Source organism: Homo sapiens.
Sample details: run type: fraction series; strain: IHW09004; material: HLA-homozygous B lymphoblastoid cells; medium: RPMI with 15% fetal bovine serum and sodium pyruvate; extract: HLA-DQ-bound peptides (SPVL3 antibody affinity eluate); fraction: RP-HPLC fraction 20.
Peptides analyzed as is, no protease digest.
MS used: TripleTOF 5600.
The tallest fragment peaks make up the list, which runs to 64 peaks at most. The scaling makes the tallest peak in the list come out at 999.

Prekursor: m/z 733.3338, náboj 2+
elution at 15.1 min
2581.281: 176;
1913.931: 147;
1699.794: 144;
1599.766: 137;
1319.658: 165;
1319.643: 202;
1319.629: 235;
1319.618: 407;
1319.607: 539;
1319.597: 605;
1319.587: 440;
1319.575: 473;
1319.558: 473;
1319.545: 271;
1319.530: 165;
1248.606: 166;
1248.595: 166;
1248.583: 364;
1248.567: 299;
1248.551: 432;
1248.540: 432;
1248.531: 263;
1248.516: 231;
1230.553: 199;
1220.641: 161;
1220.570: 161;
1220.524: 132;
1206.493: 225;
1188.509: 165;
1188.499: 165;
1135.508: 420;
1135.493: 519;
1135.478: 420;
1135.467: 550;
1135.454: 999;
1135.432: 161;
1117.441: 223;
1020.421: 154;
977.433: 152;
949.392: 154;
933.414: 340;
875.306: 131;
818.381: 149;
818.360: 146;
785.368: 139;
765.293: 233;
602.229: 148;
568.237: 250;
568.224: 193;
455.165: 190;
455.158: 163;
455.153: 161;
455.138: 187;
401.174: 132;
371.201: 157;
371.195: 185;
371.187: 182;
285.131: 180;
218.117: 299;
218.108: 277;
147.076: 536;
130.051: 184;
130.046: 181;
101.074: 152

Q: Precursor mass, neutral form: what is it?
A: 1464.653 Da, from (m/z − 1.00728) × 2.

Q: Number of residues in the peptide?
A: Length: 12 residues.

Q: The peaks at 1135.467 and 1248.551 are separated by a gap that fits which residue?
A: The two peaks differ by 113.084; this matches leucine or isoleucine (L/I), residue mass 113.084.

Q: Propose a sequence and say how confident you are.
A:
* LEQYFHDSDLAQ, probability 0.99

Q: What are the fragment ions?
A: 147.076 (y1), 371.195 (b3), 818.381 (b6), 933.414 (b7), 1135.467 (b9), 568.237 (b9++), 1248.551 (b10), 1319.587 (b11), 130.051 (y1-NH3), 1206.493 (y10-NH3), 455.153 (int. HDSD)

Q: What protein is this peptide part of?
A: Tripeptidyl-peptidase 1 (TPP1, O14773), residues 231 to 242.

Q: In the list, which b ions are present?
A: b3, b6, b7, b9, b10 and b11.

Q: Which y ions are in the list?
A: y1.

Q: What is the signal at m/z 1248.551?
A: m/z: 1248.551 | Ion: b10 | Description: the first 10 residues (LEQYFHDSDL), charge 1+